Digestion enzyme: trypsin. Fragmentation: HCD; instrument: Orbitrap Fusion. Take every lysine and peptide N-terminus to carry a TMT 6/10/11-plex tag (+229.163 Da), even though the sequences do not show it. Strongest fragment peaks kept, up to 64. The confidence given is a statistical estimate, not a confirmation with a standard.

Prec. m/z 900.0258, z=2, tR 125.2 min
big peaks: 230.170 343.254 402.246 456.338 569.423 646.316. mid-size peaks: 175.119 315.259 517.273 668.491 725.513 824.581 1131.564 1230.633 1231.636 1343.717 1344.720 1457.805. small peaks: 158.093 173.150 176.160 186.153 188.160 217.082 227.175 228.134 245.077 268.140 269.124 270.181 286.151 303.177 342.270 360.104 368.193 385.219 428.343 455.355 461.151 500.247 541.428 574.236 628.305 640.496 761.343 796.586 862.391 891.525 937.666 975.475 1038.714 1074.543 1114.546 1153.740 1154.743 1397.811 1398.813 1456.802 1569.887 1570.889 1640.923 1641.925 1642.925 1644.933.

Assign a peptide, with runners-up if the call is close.
1. LLLVGVLTDEDVQR: 99%

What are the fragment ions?
175.119: y1
303.177: y2
402.246: y3
517.273: y4
646.316: y5
761.343: y6
862.391: y7
975.475: y8
1074.543: y9
1131.564: y10
1230.633: y11
1343.717: y12
1456.802: y13
343.254: b1
456.338: b2
569.423: b3
668.491: b4
725.513: b5
824.581: b6
937.666: b7
1038.714: b8
1153.740: b9
1397.811: b11
158.093: y1-NH3
286.151: y2-NH3
385.219: y3-NH3
500.247: y4-NH3
628.305: y5-H2O
1114.546: y10-NH3
315.259: a1
428.343: a2
541.428: a3
640.496: a4
796.586: a6
217.082: internal TD
227.175: internal LL
228.134: internal VQ
245.077: internal DE
270.181: internal LVG
360.104: internal DED
461.151: internal TDED
230.170: whole tag
1154.743: b9 isotope
1231.636: y11 isotope
1344.720: y12 isotope
1398.813: b11 isotope
1457.805: y13 isotope

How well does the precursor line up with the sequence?
The expected m/z is 900.0274, making the error -1.8 ppm.

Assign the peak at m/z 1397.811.
Ion b11 is the peak at m/z 1397.811: the first 11 residues (LLLVGVLTDED), charge 1+.

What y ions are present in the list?
y1, y2, y3, y4, y5, y6, y7, y8, y9, y10, y11, y12 and y13.